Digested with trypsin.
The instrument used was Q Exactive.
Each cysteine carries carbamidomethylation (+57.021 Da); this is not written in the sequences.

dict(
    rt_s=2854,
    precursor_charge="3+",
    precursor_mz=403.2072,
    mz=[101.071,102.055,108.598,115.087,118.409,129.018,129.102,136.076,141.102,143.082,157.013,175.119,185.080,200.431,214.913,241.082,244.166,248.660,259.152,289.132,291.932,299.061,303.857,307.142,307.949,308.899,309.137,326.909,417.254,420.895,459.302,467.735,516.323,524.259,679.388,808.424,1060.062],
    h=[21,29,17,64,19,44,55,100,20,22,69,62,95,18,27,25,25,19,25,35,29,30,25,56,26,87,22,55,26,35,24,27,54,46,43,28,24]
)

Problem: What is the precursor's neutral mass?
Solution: 1206.600 Da, which is the difference m/z − 1.00728 multiplied by 3.

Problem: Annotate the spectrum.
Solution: immonium Q (101.07), immonium E (102.06), a2 (115.09), immonium Y (136.08), b2 (143.08), y1 (175.12), y2 (417.25), y3 (516.32), y7-H2O++ (524.26), y4 (679.39), y5 (808.42)

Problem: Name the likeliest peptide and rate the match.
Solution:
#1 AAQEEYVK(+114.04)R: 0.99

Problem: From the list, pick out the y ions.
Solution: y1, y2, y3, y4 and y5.

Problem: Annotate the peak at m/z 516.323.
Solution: m/z 516.323 is identified as y3, representing the last 3 residues (VKR), charge 1+.